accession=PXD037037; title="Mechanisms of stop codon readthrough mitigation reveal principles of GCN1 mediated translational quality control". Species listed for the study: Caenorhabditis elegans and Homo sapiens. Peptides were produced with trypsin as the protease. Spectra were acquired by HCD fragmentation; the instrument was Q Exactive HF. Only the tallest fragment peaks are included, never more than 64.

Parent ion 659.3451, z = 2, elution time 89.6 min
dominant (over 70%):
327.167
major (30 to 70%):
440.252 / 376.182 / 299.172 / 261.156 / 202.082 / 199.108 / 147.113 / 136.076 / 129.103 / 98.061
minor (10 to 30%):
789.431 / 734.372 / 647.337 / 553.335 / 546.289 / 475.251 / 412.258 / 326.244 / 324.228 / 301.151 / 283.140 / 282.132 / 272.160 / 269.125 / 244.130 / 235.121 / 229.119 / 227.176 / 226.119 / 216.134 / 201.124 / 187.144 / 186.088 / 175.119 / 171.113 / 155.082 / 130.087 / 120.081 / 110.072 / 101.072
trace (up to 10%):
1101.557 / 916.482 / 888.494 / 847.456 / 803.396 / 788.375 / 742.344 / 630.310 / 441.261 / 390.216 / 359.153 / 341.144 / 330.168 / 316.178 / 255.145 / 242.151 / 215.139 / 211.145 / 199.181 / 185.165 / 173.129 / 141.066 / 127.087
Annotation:
  147.113 y1 +K
  390.216 y3 +GW
  789.431 y7
  888.494 y8 +V
  202.082 b2 +SN
  301.151 b3 +V
  129.103 y1-H2O
  130.087 y1-NH3
  283.140 b3-H2O
  101.072 imm(Q)
Suggested sequence: SNVEVGTQLGWK (fairly confident)
Error: +2.4 ppm; Taxon: Caenorhabditis elegans; Stretches of unproven order: S1-N2, G6-L9, G10-W11